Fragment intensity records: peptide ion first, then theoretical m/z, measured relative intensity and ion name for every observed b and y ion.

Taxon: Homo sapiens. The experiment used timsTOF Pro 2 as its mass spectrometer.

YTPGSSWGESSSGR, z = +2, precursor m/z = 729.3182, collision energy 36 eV
265.1183 73 b2
493.2365 49 y5
679.3005 100 y7
865.3799 96 y8
952.4119 34 y9
1039.4440 58 y10
1096.4653 67 y11
1193.5182 42 y12

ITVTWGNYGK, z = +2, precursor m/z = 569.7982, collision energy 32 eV
215.1390 52 b2
481.2405 57 y4
538.2620 67 y5
601.3344 61 b5
724.3413 51 y6
772.3988 52 b7
825.3890 83 y7
924.4574 100 y8
935.4622 36 b8
1025.5051 46 y9

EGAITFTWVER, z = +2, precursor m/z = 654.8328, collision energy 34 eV
258.1085 74 b3
304.1616 93 y2
371.1925 40 b4
472.2402 57 b5
589.3093 46 y4
619.3086 27 b6
690.3569 100 y5
720.3563 40 b7
837.4254 54 y6
938.4730 42 y7
1051.5571 35 y8
1134.5466 40 b10

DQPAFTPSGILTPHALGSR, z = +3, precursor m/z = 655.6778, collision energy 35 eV
320.6799 100 y6(2+)
341.1456 58 b3
369.2063 46 y7(2+)
412.1827 72 b4
432.2565 44 y4
476.2722 67 y9(2+)
503.2936 30 y5
559.2511 18 b5
561.3250 36 y11(2+)
604.8409 58 y12(2+)
640.3525 37 y6
653.3673 45 y13(2+)
660.2988 26 b6
703.8912 40 y14(2+)
737.4053 50 y7
777.4254 45 y15(2+)
812.9439 72 y16(2+)
838.4530 43 y8
861.4703 41 y17(2+)
951.5370 37 y9
1064.6211 26 y10
1121.6426 34 y11
1305.7274 25 y13